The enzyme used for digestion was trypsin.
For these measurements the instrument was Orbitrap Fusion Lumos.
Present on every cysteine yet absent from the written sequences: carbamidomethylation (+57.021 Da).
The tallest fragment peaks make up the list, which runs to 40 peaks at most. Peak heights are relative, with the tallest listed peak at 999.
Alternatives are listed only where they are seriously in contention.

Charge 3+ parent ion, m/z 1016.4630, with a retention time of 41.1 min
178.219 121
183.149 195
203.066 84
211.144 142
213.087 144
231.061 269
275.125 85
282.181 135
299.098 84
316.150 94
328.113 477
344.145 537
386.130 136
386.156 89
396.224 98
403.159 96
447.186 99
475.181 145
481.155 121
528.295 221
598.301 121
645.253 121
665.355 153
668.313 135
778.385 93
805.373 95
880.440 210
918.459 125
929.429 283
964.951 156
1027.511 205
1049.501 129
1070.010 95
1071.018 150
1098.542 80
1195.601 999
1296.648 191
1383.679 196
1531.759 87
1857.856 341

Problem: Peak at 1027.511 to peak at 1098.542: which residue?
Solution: Measured gap 71.031 versus residue mass 71.037: a match to alanine (A).

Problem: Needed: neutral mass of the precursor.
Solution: In daltons, 3046.367, from (m/z − 1.00728) × 3.

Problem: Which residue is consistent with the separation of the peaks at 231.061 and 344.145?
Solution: The step is 113.084; leucine or isoleucine (L/I) has residue mass 113.084 and matches it.

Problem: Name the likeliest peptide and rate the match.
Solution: DDIYSSNNPLAPDDFSTPAFSQHHLMK, confident, 99%

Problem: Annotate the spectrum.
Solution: 183.149 [int. PL-CO], 203.066 [a2], 211.144 [int. PL], 213.087 [int. PD], 231.061 [b2], 275.125 [int. HH], 282.181 [int. PLA], 316.150 [a3], 328.113 [int. PDD], 344.145 [b3], 396.224 [int. NPLA], 403.159 [int. SSNN], 475.181 [int. PDDF], 528.295 [y4], 598.301 [y10++], 665.355 [y5], 668.313 [int. PAFSQH], 880.440 [y7], 929.429 [y16++], 964.951 [y17++], 1027.511 [y8], 1070.010 [y19++], 1098.542 [y9], 1195.601 [y10], 1296.648 [y11], 1383.679 [y12], 1857.856 [y16]

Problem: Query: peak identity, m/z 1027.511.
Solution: m/z 1027.511: y8, the last 8 residues (FSQHHLMK), charge 1+.

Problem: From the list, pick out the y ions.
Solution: y4, y5, y7, y8, y9, y10, y11, y12, y16, y17 and y19.

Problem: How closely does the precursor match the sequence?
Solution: The error is -3.1 ppm relative to the theoretical m/z of 1016.4662.

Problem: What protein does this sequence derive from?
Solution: Carboxypeptidase-like regulatory domain-containing protein (Fjoh_0129, A5FNP6), residues 594 to 620.